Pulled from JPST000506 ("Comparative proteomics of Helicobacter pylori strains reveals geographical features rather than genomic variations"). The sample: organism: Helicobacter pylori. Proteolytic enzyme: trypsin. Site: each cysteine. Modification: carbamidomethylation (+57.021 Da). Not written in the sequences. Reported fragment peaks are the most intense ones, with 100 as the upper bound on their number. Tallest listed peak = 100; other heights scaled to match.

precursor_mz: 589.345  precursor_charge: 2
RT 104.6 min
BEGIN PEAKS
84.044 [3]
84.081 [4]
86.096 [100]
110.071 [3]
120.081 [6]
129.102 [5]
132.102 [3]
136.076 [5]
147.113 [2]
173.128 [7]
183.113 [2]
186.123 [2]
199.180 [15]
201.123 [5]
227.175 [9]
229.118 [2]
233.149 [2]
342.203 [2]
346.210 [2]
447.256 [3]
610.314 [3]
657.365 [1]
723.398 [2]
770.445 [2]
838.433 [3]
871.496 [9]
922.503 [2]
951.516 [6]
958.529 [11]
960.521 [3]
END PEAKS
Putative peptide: LLLDLYTAQK
ID confidence: very high, 99%
Mods: none | Share of listed intensity explained: 76% | Neutral mass: 1176.675 Da
Assigned peaks: {"Q-NH3 immonium": 84.044, "K-NH3 immonium": 84.081, "L/I immonium": 86.096, "y1-H2O": 129.102, "Y immonium": 136.076, "y1": 147.113, "a2": 199.180, "int LD-CO": 201.123, "b2": 227.175, "int LD": 229.118, "int LLD": 342.203, "y3": 346.210, "y4": 447.256, "y5": 610.314, "y6": 723.398, "y7": 838.433, "y8": 951.516}